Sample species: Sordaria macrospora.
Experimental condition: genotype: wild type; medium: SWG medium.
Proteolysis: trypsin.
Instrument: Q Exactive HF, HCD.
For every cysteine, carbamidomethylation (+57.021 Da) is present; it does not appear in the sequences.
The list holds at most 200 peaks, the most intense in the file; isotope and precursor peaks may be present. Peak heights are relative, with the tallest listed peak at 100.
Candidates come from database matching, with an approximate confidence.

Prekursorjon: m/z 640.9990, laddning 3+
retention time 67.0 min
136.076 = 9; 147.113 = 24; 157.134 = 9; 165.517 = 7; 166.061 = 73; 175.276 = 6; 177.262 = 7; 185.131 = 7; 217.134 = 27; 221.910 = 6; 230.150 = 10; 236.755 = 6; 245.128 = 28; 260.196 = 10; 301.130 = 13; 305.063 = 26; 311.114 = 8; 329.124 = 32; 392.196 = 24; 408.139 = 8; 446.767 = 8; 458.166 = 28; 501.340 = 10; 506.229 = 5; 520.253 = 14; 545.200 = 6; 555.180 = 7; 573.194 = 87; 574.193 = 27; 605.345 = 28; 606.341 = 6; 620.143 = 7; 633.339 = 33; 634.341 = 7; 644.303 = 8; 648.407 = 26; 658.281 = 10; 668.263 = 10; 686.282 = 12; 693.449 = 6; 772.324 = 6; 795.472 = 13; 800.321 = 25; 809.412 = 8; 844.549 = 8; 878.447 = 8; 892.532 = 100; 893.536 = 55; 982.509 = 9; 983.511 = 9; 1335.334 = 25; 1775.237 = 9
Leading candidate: [Formyl]-HYEDLNTKPFFAGLIK
Estimated confidence: high
PTMs: formylation on the N-terminus; Mass error: -1.5 ppm; Explained intensity: 79%; From protein: Nucleoside diphosphate kinase (SMACR_04392, A0A8S8ZKY4); Species: Sordaria macrospora; Measured neutral mass: 1919.975 Da
Labelled peaks: [(892.532, "y8"), (573.194, "b4"), (166.061, "b1"), (893.536, "y8 iso1"), (633.339, "int. PFFAGL"), (329.124, "b2"), (458.166, "b3"), (245.128, "int. PF"), (217.134, "int. PF-CO"), (574.193, "b4 iso1"), (648.407, "y6"), (800.321, "b6"), (147.113, "y1"), (392.196, "int. PFF"), (520.253, "int. PFFAG"), (301.130, "a2"), (795.472, "y7"), (686.282, "b5"), (501.340, "y5"), (260.196, "y2"), (230.150, "int. TK"), (668.263, "b5-H2O"), (658.281, "a5"), (136.076, "immonium Y"), (311.114, "b2-H2O"), (446.767, "y8++"), (408.139, "int. YED"), (555.180, "b4-H2O"), (634.341, "int. PFFAGL iso1"), (772.324, "a6"), (545.200, "a4"), (506.229, "b8-H2O++")]